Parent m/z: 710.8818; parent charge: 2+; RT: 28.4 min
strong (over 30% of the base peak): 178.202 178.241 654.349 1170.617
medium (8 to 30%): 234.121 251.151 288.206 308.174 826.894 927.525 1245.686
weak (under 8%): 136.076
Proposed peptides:
1. IHGADGPLAVSDLR (prob. 90%)
Chemical formula: C61H101N19O20
Precursor error: +1.4 ppm
Bond coverage: 5 of 13
Observed mass: 1419.749 Da
Order taken from the database: A4-D5, G6-D12, L13-R14
What each peak is: 1170.617 y12, 654.349 y13^2, 927.525 y9, 251.151 b2, 288.206 y2, 308.174 b3

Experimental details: Origin (species): Pyropia haitanensis. The sample was digested using trypsin. The mass spectrometer used was Orbitrap Fusion Lumos, with HCD as the fragmentation method.